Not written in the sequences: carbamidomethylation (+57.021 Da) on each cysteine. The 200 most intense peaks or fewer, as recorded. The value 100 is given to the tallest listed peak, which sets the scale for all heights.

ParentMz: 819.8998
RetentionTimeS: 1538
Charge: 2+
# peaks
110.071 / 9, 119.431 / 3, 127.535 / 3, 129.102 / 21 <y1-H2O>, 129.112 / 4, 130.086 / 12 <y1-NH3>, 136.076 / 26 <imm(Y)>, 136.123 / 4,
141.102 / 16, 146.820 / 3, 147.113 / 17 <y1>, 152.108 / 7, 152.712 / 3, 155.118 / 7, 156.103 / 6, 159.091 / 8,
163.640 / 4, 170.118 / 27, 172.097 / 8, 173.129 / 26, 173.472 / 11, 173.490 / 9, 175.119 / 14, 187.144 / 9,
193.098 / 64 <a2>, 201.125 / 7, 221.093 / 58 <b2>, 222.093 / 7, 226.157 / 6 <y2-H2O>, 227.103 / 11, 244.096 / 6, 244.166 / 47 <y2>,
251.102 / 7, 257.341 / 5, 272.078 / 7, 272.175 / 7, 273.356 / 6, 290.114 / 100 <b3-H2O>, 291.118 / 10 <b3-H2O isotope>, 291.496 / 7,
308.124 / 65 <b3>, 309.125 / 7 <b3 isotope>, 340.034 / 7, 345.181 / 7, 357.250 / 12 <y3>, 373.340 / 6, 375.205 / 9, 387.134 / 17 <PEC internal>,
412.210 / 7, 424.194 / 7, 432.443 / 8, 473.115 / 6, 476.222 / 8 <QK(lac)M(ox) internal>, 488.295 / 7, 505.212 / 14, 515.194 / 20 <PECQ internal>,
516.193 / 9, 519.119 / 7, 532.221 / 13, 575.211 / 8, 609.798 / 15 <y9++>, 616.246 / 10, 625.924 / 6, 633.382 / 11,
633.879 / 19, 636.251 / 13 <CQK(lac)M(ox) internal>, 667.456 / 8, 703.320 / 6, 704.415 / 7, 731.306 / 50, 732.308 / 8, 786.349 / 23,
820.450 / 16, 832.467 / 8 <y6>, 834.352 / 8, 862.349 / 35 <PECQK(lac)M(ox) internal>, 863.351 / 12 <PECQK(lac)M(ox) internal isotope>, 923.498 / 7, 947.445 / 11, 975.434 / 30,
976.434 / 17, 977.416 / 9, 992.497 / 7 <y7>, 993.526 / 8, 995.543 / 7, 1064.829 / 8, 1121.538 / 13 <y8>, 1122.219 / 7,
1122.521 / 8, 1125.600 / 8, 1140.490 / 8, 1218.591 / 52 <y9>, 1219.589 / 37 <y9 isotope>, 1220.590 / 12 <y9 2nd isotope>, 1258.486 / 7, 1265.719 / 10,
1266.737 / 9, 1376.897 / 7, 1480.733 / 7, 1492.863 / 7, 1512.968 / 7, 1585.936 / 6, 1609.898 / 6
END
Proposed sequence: GYSIPECQK(lac)M(ox)LPK (confidence 0.75); or other (confidence 0.25)

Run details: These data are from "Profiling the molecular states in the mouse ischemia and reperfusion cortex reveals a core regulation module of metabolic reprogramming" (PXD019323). Sampled organism(s): Mus musculus. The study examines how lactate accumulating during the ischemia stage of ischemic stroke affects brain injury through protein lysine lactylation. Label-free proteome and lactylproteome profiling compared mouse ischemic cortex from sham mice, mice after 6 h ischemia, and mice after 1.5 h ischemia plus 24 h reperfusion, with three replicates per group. Protease for the digest: trypsin. The measurements used Q Exactive Plus as the mass spectrometer and HCD for fragmentation.